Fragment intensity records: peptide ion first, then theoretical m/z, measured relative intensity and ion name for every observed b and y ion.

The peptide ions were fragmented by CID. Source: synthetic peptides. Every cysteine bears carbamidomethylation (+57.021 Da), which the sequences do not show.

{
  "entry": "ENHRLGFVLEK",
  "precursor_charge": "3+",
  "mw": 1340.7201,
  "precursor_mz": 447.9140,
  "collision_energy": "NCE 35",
  "ms2": [[147.113,27,"y1"],[191.079,1,"b3++"],[195.123,1,"y3++"],[244.093,6,"b2"],[269.130,5,"b4++"],[276.155,6,"y2"],[318.192,5,"y5++"],[325.672,8,"b5++"],[346.703,3,"y6++"],[354.183,6,"b6++"],[381.152,4,"b3"],[389.239,15,"y3"],[403.245,2,"y7++"],[477.251,18,"b8++"],[481.295,63,"y8++"],[488.308,17,"y4"],[533.793,25,"b9++"],[537.253,4,"b4"],[549.825,100,"y9++"],[598.315,69,"b10++"],[606.846,19,"y10++"],[635.376,20,"y5"],[650.337,1,"b5"],[692.398,30,"y6"],[707.358,1,"b6"],[805.482,11,"y7"],[854.427,2,"b7"],[953.495,2,"b8"],[1066.579,1,"b9"]]
}

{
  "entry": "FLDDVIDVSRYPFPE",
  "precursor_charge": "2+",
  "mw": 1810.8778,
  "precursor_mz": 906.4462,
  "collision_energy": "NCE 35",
  "ms2": [[261.160,1,"b2"],[376.187,3,"b3"],[392.182,5,"y3"],[448.219,1,"y7++"],[489.234,32,"y4"],[491.214,5,"b4"],[497.753,1,"y8++"],[555.267,1,"y9++"],[580.801,1,"b10++"],[590.282,13,"b5"],[611.809,1,"y10++"],[652.298,59,"y5"],[661.343,1,"y11++"],[662.333,1,"b11++"],[703.366,14,"b6"],[710.859,4,"b12++"],[776.370,4,"y13++"],[784.393,19,"b13++"],[808.399,36,"y6"],[818.393,12,"b7"],[832.912,11,"y14++"],[832.920,11,"b14++"],[895.431,44,"y7"],[917.461,13,"b8"],[994.499,17,"y8"],[1004.494,13,"b9"],[1109.526,45,"y9"],[1160.595,81,"b10"],[1222.610,36,"y10"],[1321.679,3,"y11"],[1323.658,100,"b11"],[1420.711,4,"b12"],[1436.706,2,"y12"],[1551.733,2,"y13"],[1567.779,100,"b13"],[1664.817,1,"y14"],[1664.832,1,"b14"]]
}

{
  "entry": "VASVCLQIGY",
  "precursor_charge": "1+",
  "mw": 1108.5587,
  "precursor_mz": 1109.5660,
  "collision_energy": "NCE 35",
  "ms2": [[352.187,1,"y3"],[357.213,1,"b4"],[480.245,5,"y4"],[517.244,2,"b5"],[593.329,4,"y5"],[630.328,7,"b6"],[753.360,13,"y6"],[758.387,35,"b7"],[852.428,6,"y7"],[871.471,100,"b8"],[928.492,58,"b9"],[939.460,6,"y8"],[1010.498,2,"y9"]]
}

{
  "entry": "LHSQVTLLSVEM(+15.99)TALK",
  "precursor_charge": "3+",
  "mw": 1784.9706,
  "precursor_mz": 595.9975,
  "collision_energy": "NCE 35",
  "ms2": [[251.150,4,"b2"],[260.197,26,"y2"],[283.158,3,"b5++"],[290.162,1,"y5++"],[331.234,15,"y3"],[333.682,14,"b6++"],[338.182,4,"b3"],[354.683,7,"y6++"],[390.224,18,"b7++"],[404.218,12,"y7++"],[432.282,28,"y4"],[446.766,64,"b8++"],[447.734,39,"y8++"],[466.241,6,"b4"],[490.282,20,"b9++"],[504.276,28,"y9++"],[539.816,53,"b10++"],[560.818,21,"y10++"],[565.309,29,"b5"],[579.317,62,"y5"],[604.338,7,"b11++"],[611.342,3,"y11++"],[660.876,6,"y12++"],[666.357,19,"b6"],[677.855,49,"b12++"],[708.360,100,"y6"],[724.905,17,"y13++"],[728.379,16,"b13++"],[763.898,50,"b14++"],[768.421,18,"y14++"],[779.441,61,"b7"],[807.428,29,"y7"],[820.440,90,"b15++"],[892.525,24,"b8"],[894.460,55,"y8"],[979.557,18,"b9"],[1007.544,8,"y9"],[1078.625,2,"b10"],[1120.628,1,"y10"]]
}

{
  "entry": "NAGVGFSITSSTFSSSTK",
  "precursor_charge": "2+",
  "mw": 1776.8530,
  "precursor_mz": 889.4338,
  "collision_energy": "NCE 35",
  "ms2": [[335.193,4,"y3"],[342.177,11,"b4"],[399.199,4,"b5"],[422.225,10,"y4"],[466.222,1,"y9++"],[509.257,14,"y5"],[546.267,12,"b6"],[633.299,4,"b7"],[656.325,15,"y6"],[690.338,1,"y13++"],[718.849,4,"y14++"],[746.383,11,"b8"],[757.373,20,"y7"],[768.383,14,"y15++"],[796.894,41,"y16++"],[832.412,9,"y17++"],[844.405,32,"y8"],[847.431,11,"b9"],[931.437,52,"y9"],[934.463,5,"b10"],[1021.495,3,"b11"],[1032.484,99,"y10"],[1122.543,3,"b12"],[1145.568,37,"y11"],[1232.600,86,"y12"],[1269.611,5,"b13"],[1356.643,9,"b14"],[1379.669,27,"y13"],[1436.690,100,"y14"],[1443.675,4,"b15"],[1530.707,3,"b16"],[1535.759,5,"y15"],[1592.780,5,"y16"],[1631.755,1,"b17"],[1663.817,1,"y17"]]
}

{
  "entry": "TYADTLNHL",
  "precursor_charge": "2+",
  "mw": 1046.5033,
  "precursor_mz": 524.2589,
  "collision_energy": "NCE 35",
  "ms2": [[265.118,36,"b2"],[269.161,1,"y2"],[299.171,1,"y5++"],[336.155,9,"b3"],[356.685,1,"y6++"],[383.204,7,"y3"],[392.203,1,"y7++"],[451.182,6,"b4"],[458.712,21,"b8++"],[473.735,4,"y8++"],[496.288,8,"y4"],[552.230,3,"b5"],[597.336,10,"y5"],[665.314,3,"b6"],[712.362,22,"y6"],[779.357,1,"b7"],[783.400,100,"y7"],[916.416,4,"b8"],[946.463,1,"y8"]]
}

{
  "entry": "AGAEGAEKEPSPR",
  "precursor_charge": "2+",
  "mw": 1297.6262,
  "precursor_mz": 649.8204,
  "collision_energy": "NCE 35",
  "ms2": [[200.103,1,"b3"],[272.172,4,"y2"],[329.146,4,"b4"],[357.201,1,"y6++"],[359.204,2,"y3"],[386.167,3,"b5"],[421.722,1,"y7++"],[422.196,2,"b9++"],[456.257,100,"y4"],[457.204,25,"b6"],[457.241,25,"y8++"],[485.751,23,"y9++"],[514.238,1,"b11++"],[550.273,12,"y10++"],[562.765,1,"b12++"],[585.299,36,"y5"],[585.791,36,"y11++"],[586.247,23,"b7"],[614.302,11,"y12++"],[713.394,30,"y6"],[714.342,19,"b8"],[842.437,22,"y7"],[843.384,54,"b9"],[913.474,10,"y8"],[940.437,1,"b10"],[970.495,24,"y9"],[1027.469,3,"b11"],[1099.538,2,"y10"],[1124.522,1,"b12"],[1170.575,1,"y11"],[1227.596,1,"y12"]]
}

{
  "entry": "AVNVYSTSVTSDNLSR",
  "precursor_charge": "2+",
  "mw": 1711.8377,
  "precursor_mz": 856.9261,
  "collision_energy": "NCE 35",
  "ms2": [[262.151,4,"y2"],[285.156,7,"b3"],[375.235,3,"y3"],[384.224,12,"b4"],[446.230,1,"y8++"],[489.278,9,"y4"],[540.270,2,"y10++"],[547.287,15,"b5"],[583.786,1,"y11++"],[604.305,18,"y5"],[634.320,7,"b6"],[665.318,4,"y12++"],[691.337,44,"y6"],[735.367,7,"b7"],[771.873,7,"y14++"],[792.385,100,"y7"],[821.408,2,"y15++"],[822.399,11,"b8"],[891.453,31,"y8"],[921.468,9,"b9"],[978.485,36,"y9"],[1022.515,14,"b10"],[1079.533,23,"y10"],[1109.547,3,"b11"],[1166.565,47,"y11"],[1224.574,5,"b12"],[1329.628,35,"y12"],[1338.617,2,"b13"],[1428.697,3,"y13"],[1451.701,7,"b14"],[1538.733,3,"b15"],[1542.740,1,"y14"]]
}

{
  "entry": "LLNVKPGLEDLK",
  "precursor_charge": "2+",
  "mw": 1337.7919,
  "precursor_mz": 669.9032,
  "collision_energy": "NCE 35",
  "ms2": [[227.175,5,"b2"],[260.197,16,"y2"],[333.221,1,"b6++"],[341.218,24,"b3"],[375.224,6,"y3"],[386.216,1,"y7++"],[418.274,1,"b8++"],[440.287,16,"b4"],[450.263,2,"y8++"],[499.798,2,"y9++"],[504.266,4,"y4"],[540.308,3,"b10++"],[556.819,51,"y10++"],[568.382,4,"b5"],[613.361,24,"y11++"],[617.350,3,"y5"],[665.434,1,"b6"],[674.372,3,"y6"],[722.456,1,"b7"],[771.425,100,"y7"],[835.540,7,"b8"],[899.520,36,"y8"],[964.583,6,"b9"],[998.588,12,"y9"],[1079.609,54,"b10"],[1112.631,18,"y10"],[1192.694,10,"b11"],[1225.715,1,"y11"]]
}